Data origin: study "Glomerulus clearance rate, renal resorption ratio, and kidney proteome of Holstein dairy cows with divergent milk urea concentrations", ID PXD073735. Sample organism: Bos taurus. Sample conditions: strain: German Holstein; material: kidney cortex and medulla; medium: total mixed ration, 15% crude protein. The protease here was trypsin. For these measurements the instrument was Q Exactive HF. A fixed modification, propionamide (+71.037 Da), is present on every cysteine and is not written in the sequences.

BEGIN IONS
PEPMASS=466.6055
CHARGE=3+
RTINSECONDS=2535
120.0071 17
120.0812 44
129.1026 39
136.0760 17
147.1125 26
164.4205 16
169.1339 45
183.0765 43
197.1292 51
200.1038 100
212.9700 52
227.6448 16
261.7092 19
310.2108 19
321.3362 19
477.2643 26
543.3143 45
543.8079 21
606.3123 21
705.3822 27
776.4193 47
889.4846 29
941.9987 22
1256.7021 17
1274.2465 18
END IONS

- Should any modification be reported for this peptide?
  None.

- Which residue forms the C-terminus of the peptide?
  It is lysine (K).

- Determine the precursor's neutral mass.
  That works out to 1396.795 Da: (m/z − 1.00728) × 3.

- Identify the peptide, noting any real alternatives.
  * AQIPVIAVESDKK - confident, 99%

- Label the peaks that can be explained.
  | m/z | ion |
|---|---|
| 129.10 | y1-H2O |
| 147.11 | y1 |
| 169.13 | int PV-CO |
| 183.08 | b2-NH3 |
| 197.13 | int PV |
| 200.10 | b2 |
| 310.21 | int IPV |
| 477.26 | y4 |
| 543.31 | y10 2+ |
| 606.31 | y5 |
| 705.38 | y6 |
| 776.42 | y7 |
| 889.48 | y8 |

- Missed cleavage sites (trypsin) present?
  Number missed: 1, directly after K12.

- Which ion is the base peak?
  The annotation at m/z 200.1038 is b2, which stands for the first 2 residues (AQ), charge 1+.